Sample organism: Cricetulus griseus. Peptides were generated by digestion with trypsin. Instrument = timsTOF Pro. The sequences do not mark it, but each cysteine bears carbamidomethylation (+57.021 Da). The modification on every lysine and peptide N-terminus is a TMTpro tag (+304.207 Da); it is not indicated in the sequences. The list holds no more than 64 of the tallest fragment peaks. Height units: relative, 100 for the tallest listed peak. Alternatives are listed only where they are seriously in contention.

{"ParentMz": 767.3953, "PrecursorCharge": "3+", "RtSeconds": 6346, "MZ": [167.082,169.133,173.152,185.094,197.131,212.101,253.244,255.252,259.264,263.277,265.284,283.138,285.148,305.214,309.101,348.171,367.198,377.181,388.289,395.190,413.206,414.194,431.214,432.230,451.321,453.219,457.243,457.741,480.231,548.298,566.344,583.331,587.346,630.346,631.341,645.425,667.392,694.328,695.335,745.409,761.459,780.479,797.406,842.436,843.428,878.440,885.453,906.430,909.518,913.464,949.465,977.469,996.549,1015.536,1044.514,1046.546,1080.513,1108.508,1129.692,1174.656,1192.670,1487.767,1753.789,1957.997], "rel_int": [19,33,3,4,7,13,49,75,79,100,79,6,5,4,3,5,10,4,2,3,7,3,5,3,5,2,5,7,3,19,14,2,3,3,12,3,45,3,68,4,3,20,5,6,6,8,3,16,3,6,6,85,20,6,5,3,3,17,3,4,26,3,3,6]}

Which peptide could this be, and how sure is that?
QDM(ox)PNAMPVSELTDK, firm

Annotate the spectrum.
283.138 int. PNA
305.214 whole tag
431.214 int. SELT
451.321 y_1
548.298 b_2
566.344 y_2
667.392 y_3
695.335 b_3
780.479 y_4
842.436 b_5-CH4SO
878.440 a_5
906.430 b_5
909.518 y_5
913.464 b_6-CH4SO
949.465 a_6
977.469 b_6
996.549 y_6
1044.514 b_7-CH4SO
1080.513 a_7
1108.508 b_7
1174.656 y_8-H2O
1192.670 y_8

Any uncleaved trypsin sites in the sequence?
Missed sites: 0.

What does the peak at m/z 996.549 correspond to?
m/z 996.549 = y_6; the last 6 residues (SELTDK), charge 1+.

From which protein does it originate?
ADP-ribosylation factor (Arf5, A0A8C2NC96), residues 128 to 142; it is shared, with other genes numbering 1.

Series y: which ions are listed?
y1, y2, y3, y4, y5, y6 and y8.